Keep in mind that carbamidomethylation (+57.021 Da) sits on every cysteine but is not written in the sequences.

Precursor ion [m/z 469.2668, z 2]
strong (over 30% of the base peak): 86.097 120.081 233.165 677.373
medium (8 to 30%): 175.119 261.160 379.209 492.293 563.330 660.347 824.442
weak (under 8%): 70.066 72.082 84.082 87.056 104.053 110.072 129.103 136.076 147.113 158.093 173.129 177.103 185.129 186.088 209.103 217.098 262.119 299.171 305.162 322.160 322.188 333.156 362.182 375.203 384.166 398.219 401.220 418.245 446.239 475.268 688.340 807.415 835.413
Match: LFNALGFR - high
Modified residues: none
Chemical formula: C45H68N12O10
Calculated mass: 936.5181 Da
Error: +1.0 ppm
Intensity explained: 92%
Bonds covered: 7 of 7
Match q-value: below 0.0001
Order taken from the database: none
Annotation:
y1: 175.119
y2: 322.188
y3: 379.209
y4: 492.293
y5: 563.330
y6: 677.373
y7: 824.442
b2: 261.160
b3: 375.203
b4: 446.239
y1-NH3: 158.093
y2-NH3: 305.162
y3-NH3: 362.182
y4-NH3: 475.268
y6-NH3: 660.347
y7-NH3: 807.415
a2: 233.165
a4: 418.245
int(AL): 185.129
int(NA): 186.088
int(FN): 262.119
int(NAL): 299.171
int(FNA): 333.156
imm(L/I): 86.097
imm(N): 87.056
imm(F): 120.081

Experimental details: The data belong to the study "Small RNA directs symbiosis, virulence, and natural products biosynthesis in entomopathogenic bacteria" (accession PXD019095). Taxonomy: Photorhabdus laumondii. The sample was digested using trypsin. Data were collected on Q Exactive.